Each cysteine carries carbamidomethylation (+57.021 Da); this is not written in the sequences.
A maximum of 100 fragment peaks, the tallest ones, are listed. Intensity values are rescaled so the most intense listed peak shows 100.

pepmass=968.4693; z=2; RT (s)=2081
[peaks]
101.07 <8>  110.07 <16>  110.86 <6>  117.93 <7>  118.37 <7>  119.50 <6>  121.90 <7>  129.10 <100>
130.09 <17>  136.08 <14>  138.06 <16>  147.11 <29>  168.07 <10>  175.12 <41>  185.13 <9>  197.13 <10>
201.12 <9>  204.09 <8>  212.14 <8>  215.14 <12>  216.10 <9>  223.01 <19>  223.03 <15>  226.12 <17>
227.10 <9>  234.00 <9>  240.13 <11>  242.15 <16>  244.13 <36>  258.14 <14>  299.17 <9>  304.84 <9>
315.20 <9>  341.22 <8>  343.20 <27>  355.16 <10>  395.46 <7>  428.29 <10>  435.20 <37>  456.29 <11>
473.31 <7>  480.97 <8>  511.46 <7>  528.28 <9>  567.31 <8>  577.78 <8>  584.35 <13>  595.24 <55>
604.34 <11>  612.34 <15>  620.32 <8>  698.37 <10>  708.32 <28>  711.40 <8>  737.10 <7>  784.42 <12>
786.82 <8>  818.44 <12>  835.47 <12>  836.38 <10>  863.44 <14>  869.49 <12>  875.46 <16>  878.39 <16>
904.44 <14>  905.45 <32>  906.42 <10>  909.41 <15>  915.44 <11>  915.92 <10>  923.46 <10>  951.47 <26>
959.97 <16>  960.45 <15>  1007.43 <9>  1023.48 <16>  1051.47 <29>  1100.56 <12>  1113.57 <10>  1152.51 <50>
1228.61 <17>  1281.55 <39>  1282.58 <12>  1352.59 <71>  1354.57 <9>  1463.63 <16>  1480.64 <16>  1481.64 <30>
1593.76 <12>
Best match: KDVLQAETSQQLCCQK - almost certain, 99%
PTMs: only the fixed ones
Calculated monoisotopic mass: 1934.9190 Da
Precursor error: +2.6 ppm
Matched intensity: 53%
Cleavages seen: 13 of 15
Protein's organism: Homo sapiens
Order not shown by the fragments: S9-Q10, C14-Q15
Peak assignments:
| m/z | ion |
|---|---|
| 101.07 | Imm-Q |
| 129.10 | y1-H2O |
| 130.09 | y1-NH3 |
| 147.11 | y1 |
| 216.10 | int(SQ) |
| 226.12 | b2-H2O |
| 227.10 | b2-NH3 |
| 242.15 | int(LQ) |
| 244.13 | b2 |
| 258.14 | y2-NH3 |
| 315.20 | a3 |
| 343.20 | b3 |
| 428.29 | a4 |
| 435.20 | y3 |
| 456.29 | b4 |
| 567.31 | b5-NH3 |
| 584.35 | b5 |
| 595.24 | y4 |
| 708.32 | y5 |
| 784.42 | b7 |
| 836.38 | y6 |
| 904.44 | y15 2+ |
| 959.97 | precursor-NH3 2+ |
| 1051.47 | y8 |
| 1100.56 | b10 |
| 1152.51 | y9 |
| 1228.61 | b11 |
| 1281.55 | y10 |
| 1352.59 | y11 |
| 1463.63 | y12-NH3 |
| 1480.64 | y12 |
| 1593.76 | y13 |

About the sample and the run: The sample was sourced from Homo sapiens. Recorded for this sample: material: liver tissue; method: LC-MS/MS, Q Exactive HF. Fragmentation = HCD.